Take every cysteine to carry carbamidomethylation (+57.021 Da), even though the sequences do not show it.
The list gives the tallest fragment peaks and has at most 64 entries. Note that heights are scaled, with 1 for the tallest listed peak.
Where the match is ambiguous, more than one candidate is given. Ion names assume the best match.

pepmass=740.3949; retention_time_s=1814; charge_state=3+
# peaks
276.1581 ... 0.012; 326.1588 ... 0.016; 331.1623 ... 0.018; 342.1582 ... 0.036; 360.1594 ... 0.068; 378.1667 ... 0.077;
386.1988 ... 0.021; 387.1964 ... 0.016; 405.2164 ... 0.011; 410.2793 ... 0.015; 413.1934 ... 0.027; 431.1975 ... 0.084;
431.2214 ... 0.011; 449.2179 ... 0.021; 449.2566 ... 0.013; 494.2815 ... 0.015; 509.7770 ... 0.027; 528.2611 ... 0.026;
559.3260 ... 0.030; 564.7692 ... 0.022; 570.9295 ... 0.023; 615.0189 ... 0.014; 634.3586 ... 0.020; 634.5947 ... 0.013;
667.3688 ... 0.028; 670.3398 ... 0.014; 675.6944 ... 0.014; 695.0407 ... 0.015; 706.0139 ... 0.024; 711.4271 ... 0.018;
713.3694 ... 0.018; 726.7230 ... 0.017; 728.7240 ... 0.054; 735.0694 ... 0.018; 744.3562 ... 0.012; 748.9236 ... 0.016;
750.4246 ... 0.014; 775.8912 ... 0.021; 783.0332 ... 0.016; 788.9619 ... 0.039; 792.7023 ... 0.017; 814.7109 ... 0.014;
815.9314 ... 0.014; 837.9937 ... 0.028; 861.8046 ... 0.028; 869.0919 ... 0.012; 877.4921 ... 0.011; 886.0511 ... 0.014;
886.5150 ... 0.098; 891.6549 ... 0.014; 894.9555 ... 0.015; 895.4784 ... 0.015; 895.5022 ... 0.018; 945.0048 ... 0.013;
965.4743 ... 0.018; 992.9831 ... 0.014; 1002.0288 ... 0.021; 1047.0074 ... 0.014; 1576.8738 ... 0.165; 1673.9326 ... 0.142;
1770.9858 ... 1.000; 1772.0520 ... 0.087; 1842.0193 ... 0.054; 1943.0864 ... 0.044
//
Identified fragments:
- y16, 1770.9858
- y14, 1576.8738
- y15, 1673.9326
- b4-H2O, 431.1975
- b3, 378.1667
- b3-H2O, 360.1594
- y17, 1842.0193
- y18, 1943.0864
- int PPPAPV, 559.3260
- y8^2+, 509.7770
- y11-H2O^2+, 634.3586
- y3-H2O, 387.1964
- y2, 276.1581
- y16-NH3^2+, 877.4921
Call: EFTAPPPPPAPVKEEKVEEK - fairly confident
Modified residues: none; Chemical formula: C102H159N23O32; Calculated monoisotopic mass: 2218.1522 Da; Explained intensity: 62%; Bond coverage: 7 of 19; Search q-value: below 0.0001; Measured neutral mass: 2218.163 Da; Order not shown by the fragments: E1-F2, P7-V12, K13-E18, E19-K20

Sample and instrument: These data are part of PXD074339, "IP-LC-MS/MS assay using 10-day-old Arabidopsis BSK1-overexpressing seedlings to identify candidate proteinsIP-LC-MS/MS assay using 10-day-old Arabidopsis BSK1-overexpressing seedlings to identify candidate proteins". The sample material stems from Arabidopsis thaliana. Sample details: material: seedlings; time: 10 days; extract: anti-GFP immunoprecipitation. Digestion of the proteins employed trypsin. Setup: timsTOF Pro, CID.